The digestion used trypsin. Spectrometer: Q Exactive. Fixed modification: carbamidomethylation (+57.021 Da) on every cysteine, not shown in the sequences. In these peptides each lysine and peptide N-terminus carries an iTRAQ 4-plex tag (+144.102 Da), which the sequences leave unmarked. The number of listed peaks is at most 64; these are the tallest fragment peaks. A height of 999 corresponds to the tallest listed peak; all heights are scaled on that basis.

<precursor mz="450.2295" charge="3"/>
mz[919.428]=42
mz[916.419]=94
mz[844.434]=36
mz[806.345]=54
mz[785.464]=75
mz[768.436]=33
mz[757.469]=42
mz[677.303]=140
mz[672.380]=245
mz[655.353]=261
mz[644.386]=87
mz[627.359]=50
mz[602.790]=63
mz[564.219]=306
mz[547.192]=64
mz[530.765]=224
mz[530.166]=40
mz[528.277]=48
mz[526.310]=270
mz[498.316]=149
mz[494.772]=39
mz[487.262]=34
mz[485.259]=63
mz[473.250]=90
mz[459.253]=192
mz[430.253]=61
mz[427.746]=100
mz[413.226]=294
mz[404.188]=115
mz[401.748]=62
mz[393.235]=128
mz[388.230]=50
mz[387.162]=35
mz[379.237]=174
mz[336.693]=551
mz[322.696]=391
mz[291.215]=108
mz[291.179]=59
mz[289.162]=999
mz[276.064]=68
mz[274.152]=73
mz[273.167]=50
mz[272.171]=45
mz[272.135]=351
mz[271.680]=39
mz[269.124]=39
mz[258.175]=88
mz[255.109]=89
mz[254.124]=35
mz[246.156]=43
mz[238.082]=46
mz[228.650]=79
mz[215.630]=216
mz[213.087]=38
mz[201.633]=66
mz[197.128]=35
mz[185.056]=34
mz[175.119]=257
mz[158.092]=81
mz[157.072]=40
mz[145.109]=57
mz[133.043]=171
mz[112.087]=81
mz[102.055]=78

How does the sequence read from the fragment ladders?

Precursor (3+) at m/z 450.2295: neutral mass 1347.667 Da.

Take water plus a proton (19.018) as the start and read the y series from the C-terminus:
y1 175.119: +156.101 = R
y2 289.162: +114.043 = N
y3 404.188: +115.026 = D
y4 564.219: +160.031 = C(+57.02)
y5 677.303: +113.084 = L/I
y6 806.345: +129.042 = E
y7 919.428: +113.083 = L/I
MH+ minus the last y ion: 429.25 = a gap, perhaps E + R, or V + W, after taking off the terminal +144.10

b ions in order from the N-terminus, measured from a proton (1.007):
b1 274.152: +273.145 = E with the terminal +144.10
b2 430.253: +156.101 = R
b4 672.380: +242.127 = a gap, perhaps E + L/I
b5 785.464: +113.084 = L/I

Peptide: ERLELCDNR | calculated mass: 1347.669 Da. The mass differences alone cannot distinguish L from I.

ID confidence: 0.99
Interpreted peaks: y2 (289.162), b4(2+) (336.693), y2-NH3 (272.135), y4 (564.219), b2-NH3 (413.226), b3-NH3 (526.310), b4-NH3 (655.353), y1 (175.119), b4 (672.380), b7(2+) (530.765), b2(2+) (215.630), imm. C(cam) (133.043), y5 (677.303), b5(2+) (393.235), y3 (404.188), b6(2+) (473.250), a4 (644.386), y1-NH3 (158.092), imm. R-NH3 (112.087), imm. E (102.055), b5 (785.464), b1 (274.152), internal CD (276.064), y4-NH3 (547.192), b2 (430.253), tag ion (145.109), y6 (806.345), b3(2+) (272.171), a1 (246.156), y7 (919.428), a5 (757.469), y3-NH3 (387.162), b5-NH3 (768.436)